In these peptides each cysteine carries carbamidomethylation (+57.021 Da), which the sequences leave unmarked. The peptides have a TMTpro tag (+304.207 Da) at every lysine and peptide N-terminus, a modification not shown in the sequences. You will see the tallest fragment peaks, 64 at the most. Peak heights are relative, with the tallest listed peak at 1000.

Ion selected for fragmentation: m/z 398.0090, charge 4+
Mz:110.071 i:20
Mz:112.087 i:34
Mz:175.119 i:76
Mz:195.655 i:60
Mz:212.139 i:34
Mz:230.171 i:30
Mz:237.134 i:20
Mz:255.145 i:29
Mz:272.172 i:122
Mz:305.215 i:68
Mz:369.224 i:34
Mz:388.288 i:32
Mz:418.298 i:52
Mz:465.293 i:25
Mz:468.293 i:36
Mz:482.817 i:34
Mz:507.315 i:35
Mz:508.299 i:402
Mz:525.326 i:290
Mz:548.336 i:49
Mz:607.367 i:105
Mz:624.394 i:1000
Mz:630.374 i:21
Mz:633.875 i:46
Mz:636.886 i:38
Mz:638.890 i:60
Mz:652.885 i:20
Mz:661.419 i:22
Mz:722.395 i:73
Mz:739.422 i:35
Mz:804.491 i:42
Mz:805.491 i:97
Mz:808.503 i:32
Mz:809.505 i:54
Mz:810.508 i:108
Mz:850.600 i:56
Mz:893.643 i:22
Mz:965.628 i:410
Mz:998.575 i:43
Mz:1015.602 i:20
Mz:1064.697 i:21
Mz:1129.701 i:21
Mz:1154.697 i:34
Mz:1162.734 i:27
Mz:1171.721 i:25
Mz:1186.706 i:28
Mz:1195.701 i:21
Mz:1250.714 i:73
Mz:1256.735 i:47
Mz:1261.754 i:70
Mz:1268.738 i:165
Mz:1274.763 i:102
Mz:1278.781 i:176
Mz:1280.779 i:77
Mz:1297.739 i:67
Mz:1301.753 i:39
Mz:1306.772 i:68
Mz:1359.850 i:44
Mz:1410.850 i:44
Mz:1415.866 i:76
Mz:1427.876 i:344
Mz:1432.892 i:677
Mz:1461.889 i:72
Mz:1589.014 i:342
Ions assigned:
y1 +R 175.119
y2 +P 272.172
y4 +PR 525.326
y5 +V 624.394
y6 +D 739.422
y7 +K 1171.721
b1 +I 418.298
b2 +K 850.600
b3 +D 965.628
b4 +V 1064.697
y2-NH3 255.145
y4-H2O 507.315
y4-NH3 508.299
y5-NH3 607.367
y6-NH3 722.395
y7-NH3 1154.697
precursor 1589.014
internal-KD 548.336
imm. R-NH3 112.087
intact tag 305.215
Suggested sequence: IKDVPRPR - very high
PTMs: only the fixed ones
Molecular formula: C59[13C]14H127N17[15N]4O17
Precursor error: -0.1 ppm
Intensity explained: 51%
Bonds covered: 6 of 7
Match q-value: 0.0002
Protein match: NADPH:adrenodoxin oxidoreductase, mitochondrial (Fdxr, P56522)
Location: 269-276
Taxon: Rattus norvegicus
Measured neutral mass: 1588.007 Da

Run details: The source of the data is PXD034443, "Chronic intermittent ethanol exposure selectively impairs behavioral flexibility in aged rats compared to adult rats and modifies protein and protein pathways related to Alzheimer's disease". Sample from Rattus norvegicus. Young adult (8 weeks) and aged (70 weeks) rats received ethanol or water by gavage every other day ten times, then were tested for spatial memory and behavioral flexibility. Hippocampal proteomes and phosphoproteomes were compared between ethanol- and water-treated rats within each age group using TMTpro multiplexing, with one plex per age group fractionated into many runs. Sample details: material: hippocampus; time: young adult (8 weeks old at start); tmt mix: ethanol gavage and water gavage rats; fraction: 17. Enzyme: trypsin. The spectra were recorded on Q Exactive HF.